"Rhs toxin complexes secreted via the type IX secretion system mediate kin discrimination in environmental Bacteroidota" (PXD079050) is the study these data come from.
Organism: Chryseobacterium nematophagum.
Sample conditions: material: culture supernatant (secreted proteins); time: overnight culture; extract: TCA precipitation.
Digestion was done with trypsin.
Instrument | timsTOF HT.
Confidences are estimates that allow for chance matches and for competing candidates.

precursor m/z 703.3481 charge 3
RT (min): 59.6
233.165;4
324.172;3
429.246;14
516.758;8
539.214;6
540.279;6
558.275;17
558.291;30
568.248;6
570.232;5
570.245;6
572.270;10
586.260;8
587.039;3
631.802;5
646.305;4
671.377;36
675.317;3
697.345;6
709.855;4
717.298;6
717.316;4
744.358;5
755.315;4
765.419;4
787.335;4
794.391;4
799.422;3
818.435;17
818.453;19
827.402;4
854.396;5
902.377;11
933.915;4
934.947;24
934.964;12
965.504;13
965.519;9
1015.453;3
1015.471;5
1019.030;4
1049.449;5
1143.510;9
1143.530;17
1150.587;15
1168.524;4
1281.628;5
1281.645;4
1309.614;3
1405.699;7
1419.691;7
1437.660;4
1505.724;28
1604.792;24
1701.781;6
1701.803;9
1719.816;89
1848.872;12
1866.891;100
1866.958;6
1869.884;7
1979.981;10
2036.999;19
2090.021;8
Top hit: AGLFDVSHMGQFFIEGPGAK [0.99]
Mods: none; Formula: C97H142N24O27S; Share of listed intensity explained: 65%; Cleavages seen: 15 of 19; From protein: Aminomethyltransferase (gcvT, A0A3M7LE30); Organism: Chryseobacterium nematophagum; Residues whose order the peaks leave open: G16-K20
Peaks accounted for:
1866.891,y17
1719.816,y16
671.377,y7
558.291,y6
1505.724,y14
1604.792,y15
2036.999,y19
818.435,y8
1143.530,b11
1150.587,y11
429.246,y5
965.504,y9
1848.872,y17-H2O
1979.981,y18
572.270,b11^2
1701.803,y16-H2O
540.279,y6-H2O
697.345,precursor-H2O^3
1281.628,y12
1015.471,b10
744.358,y14-H2O^2
1437.660,b13
709.855,y13^2
794.391,y15-NH3^2
827.402,b8